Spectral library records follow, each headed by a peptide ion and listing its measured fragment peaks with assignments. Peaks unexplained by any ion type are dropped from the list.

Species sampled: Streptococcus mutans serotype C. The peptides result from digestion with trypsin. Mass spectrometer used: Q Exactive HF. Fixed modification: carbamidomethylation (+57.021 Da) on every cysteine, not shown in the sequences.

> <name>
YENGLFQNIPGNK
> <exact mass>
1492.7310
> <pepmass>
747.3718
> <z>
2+
ProductMz;rel. int.;Annotation
120.081;4.8;imm(F)
129.103;16.1;y1-18
136.075;91.2;imm(Y)
172.072;4.2;internal NG
261.156;4.0;y2
265.118;26.0;a2
269.124;6.3;internal PGN
276.135;5.1;internal FQ
285.156;5.4;internal NGL
293.112;11.4;b2
318.179;6.8;y3
390.179;3.8;internal FQN
397.220;6.8;y4-18
398.204;5.8;y4-17
415.229;100.0;y4
770.403;4.2;y7
917.476;11.8;y8
1062.497;6.4;b9-17
Certainty: 0.99

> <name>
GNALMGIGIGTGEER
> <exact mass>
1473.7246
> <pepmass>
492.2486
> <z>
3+
ProductMz;rel. int.;Annotation
102.055;2.6;imm(E)
104.053;10.1;imm(M)
131.081;3.0;internal GT-28
141.065;2.5;internal GT-18
143.118;36.6;internal GI-28
155.045;12.2;b2-17
157.133;9.0;internal AL-28
159.076;6.0;internal GT
171.113;13.3;internal GI
172.071;42.6;b2
175.119;21.0;y1
185.129;2.8;internal AL
189.069;5.8;internal MG
217.136;6.6;internal LM-28
226.082;2.8;b3-17
228.134;8.1;internal GIG
243.109;26.8;b3
245.131;2.9;internal LM
287.135;5.5;y2-17
302.153;8.8;internal LMG
304.160;27.7;y2
315.646;8.5;y6-18^2+
339.166;5.4;b4-17
359.174;5.0;internal MGIG
433.202;3.3;y3
490.225;35.9;y4
527.228;3.2;b6-17
544.250;2.5;b6
591.271;18.8;y5
630.282;27.1;y6-18
648.294;100.0;y6
696.353;5.4;b8-18
697.335;3.0;b8-17
743.368;6.7;y7-18
761.375;7.8;y7
800.387;27.9;y8-18
818.401;34.1;y8
970.490;6.0;y10-18
988.497;9.4;y10
Certainty: 0.99

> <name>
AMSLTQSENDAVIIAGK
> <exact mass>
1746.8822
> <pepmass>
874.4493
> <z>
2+
ProductMz;rel. int.;Annotation
175.090;65.2;a2
203.085;65.9;b2
272.106;65.6;b3-18
275.171;100.0;y3
290.116;77.6;b3
388.256;97.3;y4
501.337;80.9;y5
1029.553;54.0;y10
1116.586;87.1;y11
1345.697;70.9;y13
Certainty: 0.99

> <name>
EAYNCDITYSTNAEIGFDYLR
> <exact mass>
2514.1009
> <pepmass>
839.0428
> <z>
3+
ProductMz;rel. int.;Annotation
175.118;24.2;y1
201.087;8.0;b2
271.177;4.5;y2-17
451.264;35.0;y3
566.291;7.0;y4
713.362;21.1;y5
770.383;100.0;y6
883.462;57.9;y7
949.374;7.7;b8-18
967.381;4.8;b8
994.505;5.8;y8-18
1012.513;41.7;y8
1083.533;19.5;y9
1197.579;17.6;y10
Certainty: 0.99